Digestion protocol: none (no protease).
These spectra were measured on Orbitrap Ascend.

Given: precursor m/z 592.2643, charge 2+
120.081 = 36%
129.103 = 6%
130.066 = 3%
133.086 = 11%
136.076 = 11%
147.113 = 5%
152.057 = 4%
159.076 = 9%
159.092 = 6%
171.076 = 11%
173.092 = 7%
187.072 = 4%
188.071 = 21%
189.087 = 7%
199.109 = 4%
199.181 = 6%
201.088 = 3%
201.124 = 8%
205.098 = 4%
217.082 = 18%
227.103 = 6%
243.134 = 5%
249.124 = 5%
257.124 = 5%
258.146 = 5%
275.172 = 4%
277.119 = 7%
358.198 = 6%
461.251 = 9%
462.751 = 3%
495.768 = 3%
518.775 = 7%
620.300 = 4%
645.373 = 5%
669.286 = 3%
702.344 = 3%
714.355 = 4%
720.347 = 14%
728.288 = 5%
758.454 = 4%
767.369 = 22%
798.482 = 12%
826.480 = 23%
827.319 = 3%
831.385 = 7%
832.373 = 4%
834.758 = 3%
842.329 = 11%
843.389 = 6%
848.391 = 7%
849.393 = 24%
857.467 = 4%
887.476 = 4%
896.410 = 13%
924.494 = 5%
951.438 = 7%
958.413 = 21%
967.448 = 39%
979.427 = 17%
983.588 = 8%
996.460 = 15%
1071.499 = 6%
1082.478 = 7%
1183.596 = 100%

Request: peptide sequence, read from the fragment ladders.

Precursor record: m/z 592.2643 | charge 2+ | neutral mass 1182.514 Da.

y series from the C-terminal end, starting value H2O + H+ (19.018):
y1 205.098: +186.080 = W
y? 620.300: +415.202 = an unassigned stretch
y? 767.369: +147.069 = F
y? 896.410: +129.041 = E
y? 967.448: +71.038 = A
y? 1082.478: +115.030 = D
The whole peptide (MH+) lies 101.04 above the last y ion, matching T

Starting from a proton (1.007), the b series reads from the N-terminus:
b2 217.082: +216.075 = perhaps C + L/I, or D + T, or E + S (order unknown)
b? 848.391: +631.309 = an unassigned stretch
b? 979.427: +131.036 = M
Last b -> MH+ - H2O (whole peptide): 186.08 = W

Joining the ladders at b 848.391 and y 620.300: 284.16 = perhaps Q + R (order unknown)

So far the sequence reads TDAEF{284.16}MW, with masses in place of the unread parts.

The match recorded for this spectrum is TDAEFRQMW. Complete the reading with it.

284.16 = RQ (calculated 284.160)
Calculated mass 1182.513 Da; observed 1182.514 Da.

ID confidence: 0.99
Fragment assignments: 120.081 = imm(F); 159.092 = imm(W); 189.087 = a2; 205.098 = y1; 217.082 = b2; 620.300 = y4; 767.369 = y5; 848.391 = b7; 896.410 = y6; 951.438 = a8; 967.448 = y7; 979.427 = b8; 1082.478 = y8